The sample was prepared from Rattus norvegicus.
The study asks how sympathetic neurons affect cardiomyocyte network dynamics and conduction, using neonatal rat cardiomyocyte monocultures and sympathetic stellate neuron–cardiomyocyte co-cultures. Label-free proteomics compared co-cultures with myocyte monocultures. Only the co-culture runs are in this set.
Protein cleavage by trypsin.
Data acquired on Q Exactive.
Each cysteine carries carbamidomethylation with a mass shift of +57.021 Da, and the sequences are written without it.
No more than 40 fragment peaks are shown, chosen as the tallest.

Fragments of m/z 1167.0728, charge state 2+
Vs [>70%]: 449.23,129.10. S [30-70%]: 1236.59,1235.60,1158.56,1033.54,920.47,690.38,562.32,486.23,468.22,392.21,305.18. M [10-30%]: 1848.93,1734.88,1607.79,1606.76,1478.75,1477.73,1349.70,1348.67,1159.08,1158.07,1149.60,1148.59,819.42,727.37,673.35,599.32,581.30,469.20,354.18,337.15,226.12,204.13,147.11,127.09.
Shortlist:
1. ENKNLQEEISDLTEQLGSTGK	confident
Elemental formula: C96H161N27O40
Bond coverage: 17 of 20
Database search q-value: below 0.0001
Measured neutral mass: 2332.131 Da
Residues whose order the peaks leave open: E1-N4
Annotated peaks: y5 (449.23), y1-H2O (129.10), y12 (1235.60), y6 (562.32), y9 (920.47), b4 (486.23), y3 (305.18), b4-H2O (468.22), prec-NH3²⁺ (1158.56), y7 (690.38), y10 (1033.54), y4 (392.21), b5 (599.32), y2 (204.13), y13 (1348.67), y14 (1477.73), y8 (819.42), y15 (1606.76), y11 M+1 (1149.60), b4-NH3 (469.20), b3-H2O (354.18), b5-H2O (581.30), y11 (1148.59), b6 (727.37), y1 (147.11), prec-H2O²⁺ (1158.07), y7-NH3 (673.35)